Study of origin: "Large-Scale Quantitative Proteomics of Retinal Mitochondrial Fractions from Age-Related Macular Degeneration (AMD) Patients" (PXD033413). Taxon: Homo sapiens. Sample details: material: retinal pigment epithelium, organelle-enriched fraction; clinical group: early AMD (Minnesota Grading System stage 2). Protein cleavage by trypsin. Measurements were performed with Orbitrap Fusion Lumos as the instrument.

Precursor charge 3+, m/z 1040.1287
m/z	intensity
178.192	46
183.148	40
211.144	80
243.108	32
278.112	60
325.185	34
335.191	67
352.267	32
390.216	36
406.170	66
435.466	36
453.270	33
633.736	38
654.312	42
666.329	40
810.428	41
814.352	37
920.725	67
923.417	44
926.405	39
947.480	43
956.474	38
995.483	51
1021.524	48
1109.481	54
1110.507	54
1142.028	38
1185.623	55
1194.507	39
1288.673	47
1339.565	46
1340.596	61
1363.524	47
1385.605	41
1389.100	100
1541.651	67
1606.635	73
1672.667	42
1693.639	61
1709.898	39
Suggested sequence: LPMPNLKDELHHSGWNTC[Carbamidomethyl]SSC[Carbamidomethyl]FGDSTK (confidence 0.90)
Modified residues: carbamidomethylation on C18 and carbamidomethylation on C21
Chemical formula: C132H200N38O44S3
Theoretical neutral mass: 3117.3743 Da
Precursor error: -3.2 ppm
Intensity explained: 37%
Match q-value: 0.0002
From protein: Methanethiol oxidase (SELENBP1, Q13228)
Residues: 63-89
Precursor neutral mass: 3117.364 Da
Ion assignments:
178.192	46	?
183.148	40	a2
211.144	80	b2
243.108	32	?
278.112	60	?
325.185	34	int(PNL)
335.191	67	y3
352.267	32	?
390.216	36	?
406.170	66	?
435.466	36	?
453.270	33	?
633.736	38	?
654.312	42	y6
666.329	40	?
810.428	41	?
814.352	37	y7
920.725	67	?
923.417	44	?
926.405	39	y24+++
947.480	43	?
956.474	38	?
995.483	51	?
1021.524	48	?
1109.481	54	?
1110.507	54	?
1142.028	38	?
1185.623	55	?
1194.507	39	?
1288.673	47	b11
1339.565	46	?
1340.596	61	y23++
1363.524	47	y12
1385.605	41	?
1389.100	100	y24++
1541.651	67	?
1606.635	73	y14
1672.667	42	?
1693.639	61	y15
1709.898	39	?